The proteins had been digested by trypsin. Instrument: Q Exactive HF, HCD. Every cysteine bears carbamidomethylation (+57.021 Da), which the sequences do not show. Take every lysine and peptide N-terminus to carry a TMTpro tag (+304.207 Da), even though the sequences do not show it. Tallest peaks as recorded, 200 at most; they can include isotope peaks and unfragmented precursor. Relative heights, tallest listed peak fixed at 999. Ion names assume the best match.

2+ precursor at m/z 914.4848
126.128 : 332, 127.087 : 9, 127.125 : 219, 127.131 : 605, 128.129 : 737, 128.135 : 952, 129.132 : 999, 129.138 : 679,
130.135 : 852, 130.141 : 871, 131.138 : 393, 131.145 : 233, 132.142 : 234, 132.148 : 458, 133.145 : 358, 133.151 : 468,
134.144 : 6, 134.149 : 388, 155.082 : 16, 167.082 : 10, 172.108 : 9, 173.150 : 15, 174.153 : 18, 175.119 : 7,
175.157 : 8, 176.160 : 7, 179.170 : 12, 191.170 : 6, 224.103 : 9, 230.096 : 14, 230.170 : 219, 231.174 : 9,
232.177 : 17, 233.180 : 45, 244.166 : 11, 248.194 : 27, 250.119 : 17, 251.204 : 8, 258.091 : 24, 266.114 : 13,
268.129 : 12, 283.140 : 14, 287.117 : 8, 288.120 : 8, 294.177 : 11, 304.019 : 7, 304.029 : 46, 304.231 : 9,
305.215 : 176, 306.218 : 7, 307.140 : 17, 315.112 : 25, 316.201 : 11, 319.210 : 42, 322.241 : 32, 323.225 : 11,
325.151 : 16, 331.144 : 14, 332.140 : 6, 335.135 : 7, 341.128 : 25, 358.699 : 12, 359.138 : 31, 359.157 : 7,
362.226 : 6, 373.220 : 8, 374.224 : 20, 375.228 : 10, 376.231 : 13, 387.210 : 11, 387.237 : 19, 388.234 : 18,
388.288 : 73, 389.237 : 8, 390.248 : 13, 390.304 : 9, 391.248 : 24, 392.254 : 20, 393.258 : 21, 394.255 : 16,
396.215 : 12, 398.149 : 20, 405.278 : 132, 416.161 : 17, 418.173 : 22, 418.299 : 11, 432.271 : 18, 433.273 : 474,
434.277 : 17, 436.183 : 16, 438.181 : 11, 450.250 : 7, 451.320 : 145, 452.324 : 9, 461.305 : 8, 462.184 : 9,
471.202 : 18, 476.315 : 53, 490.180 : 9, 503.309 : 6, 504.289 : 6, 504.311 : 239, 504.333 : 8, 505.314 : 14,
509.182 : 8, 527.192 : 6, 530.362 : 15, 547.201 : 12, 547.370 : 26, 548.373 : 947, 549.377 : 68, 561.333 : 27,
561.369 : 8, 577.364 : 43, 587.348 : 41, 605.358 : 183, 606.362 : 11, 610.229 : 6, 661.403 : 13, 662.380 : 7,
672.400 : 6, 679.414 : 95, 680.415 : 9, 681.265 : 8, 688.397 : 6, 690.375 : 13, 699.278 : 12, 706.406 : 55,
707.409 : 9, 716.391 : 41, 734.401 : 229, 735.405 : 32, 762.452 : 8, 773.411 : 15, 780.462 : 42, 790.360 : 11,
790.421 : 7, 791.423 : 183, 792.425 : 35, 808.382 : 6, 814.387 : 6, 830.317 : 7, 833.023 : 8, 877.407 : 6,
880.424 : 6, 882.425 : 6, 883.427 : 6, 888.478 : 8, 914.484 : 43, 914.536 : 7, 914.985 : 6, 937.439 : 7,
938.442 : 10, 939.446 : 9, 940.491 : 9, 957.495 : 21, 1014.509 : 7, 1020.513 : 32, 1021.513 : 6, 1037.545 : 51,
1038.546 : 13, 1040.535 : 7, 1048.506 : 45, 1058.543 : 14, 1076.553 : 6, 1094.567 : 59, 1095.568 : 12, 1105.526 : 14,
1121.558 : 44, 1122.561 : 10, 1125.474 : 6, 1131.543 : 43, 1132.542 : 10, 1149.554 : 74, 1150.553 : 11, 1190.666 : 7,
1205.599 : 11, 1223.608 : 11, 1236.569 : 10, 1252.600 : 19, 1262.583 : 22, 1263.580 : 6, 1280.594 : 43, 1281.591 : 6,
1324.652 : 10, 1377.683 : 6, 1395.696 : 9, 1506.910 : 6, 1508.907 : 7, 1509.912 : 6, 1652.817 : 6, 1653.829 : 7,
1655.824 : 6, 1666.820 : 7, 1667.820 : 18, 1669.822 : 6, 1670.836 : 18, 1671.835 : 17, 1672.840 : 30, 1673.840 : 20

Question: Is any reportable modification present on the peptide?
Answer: No, none to report.

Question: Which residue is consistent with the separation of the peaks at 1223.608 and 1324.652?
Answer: The gap amounts to 101.044; the matching residue is threonine (T) at residue mass 101.048.

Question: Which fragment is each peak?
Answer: 451.32 -> y1 +K; 548.37 -> y2 +P; 679.41 -> y3 +M; 780.46 -> y4 +T; 940.49 -> y5 +C; 1037.55 -> y6 +P; 1094.57 -> y7 +G; 1223.61 -> y8 +E; 1324.65 -> y9 +T; 1395.70 -> y10 +A; 433.27 -> b1 +Q; 504.31 -> b2 +A; 605.36 -> b3 +T; 734.40 -> b4 +E; 791.42 -> b5 +G; 888.48 -> b6 +P; 1048.51 -> b7 +C; 1149.55 -> b8 +T; 1280.59 -> b9 +M; 530.36 -> y2-18; 661.40 -> y3-18; 762.45 -> y4-18; 1020.51 -> y6-17; 1076.55 -> y7-18; 1205.60 -> y8-18; 1377.68 -> y10-18; 587.35 -> b3-18; 716.39 -> b4-18; 773.41 -> b5-18; 1131.54 -> b8-18; 1262.58 -> b9-18; 405.28 -> a1; 476.32 -> a2; 577.36 -> a3; 706.41 -> a4; 1121.56 -> a8; 1252.60 -> a9; 914.48 -> precursor^2; 127.09 -> internal GP-28; 155.08 -> internal GP; 230.10 -> internal PC-28; 258.09 -> internal PC; 288.12 -> internal TEG; 315.11 -> internal GPC; 341.13 -> internal PCT-18; 359.14 -> internal PCT; 359.16 -> internal ATEG; 416.16 -> internal GPCT; 490.18 -> internal PCTM; 305.22 -> whole tag; 126.13 -> tag reporter; 127.13 -> tag reporter; 127.13 -> tag reporter; 128.13 -> tag reporter; 128.14 -> tag reporter; 129.13 -> tag reporter; 129.14 -> tag reporter; 130.14 -> tag reporter; 130.14 -> tag reporter; 131.14 -> tag reporter; 131.15 -> tag reporter; 132.14 -> tag reporter; 132.15 -> tag reporter; 133.15 -> tag reporter; 133.15 -> tag reporter; 134.14 -> tag reporter; 134.15 -> tag reporter; 306.22 -> whole tag iso1; 434.28 -> b1 iso1; 452.32 -> y1 iso1; 505.31 -> b2 iso1; 549.38 -> y2 iso1; 606.36 -> b3 iso1; 680.42 -> y3 iso1; 707.41 -> a4 iso1; 735.41 -> b4 iso1; 792.43 -> b5 iso1; 914.99 -> precursor^2 iso1; 1021.51 -> y6-17 iso1; 1038.55 -> y6 iso1; 1095.57 -> y7 iso1; 1122.56 -> a8 iso1; 1132.54 -> b8-18 iso1; 1150.55 -> b8 iso1; 1263.58 -> b9-18 iso1; 1281.59 -> b9 iso1

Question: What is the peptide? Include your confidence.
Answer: QATEGPCTMPK
Assignment confidence: 0.99

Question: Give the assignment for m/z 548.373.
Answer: The peak at m/z 548.373 is the ion y2, which here means the last 2 residues (PK), charge 1+.

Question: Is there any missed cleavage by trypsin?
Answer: No missed sites.

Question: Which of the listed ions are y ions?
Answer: y1, y2, y3, y4, y5, y6, y7, y8, y9 and y10.

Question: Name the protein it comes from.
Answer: Enoyl-CoA delta isomerase 2 (Eci2, Q5XIC0), residues 69 to 79.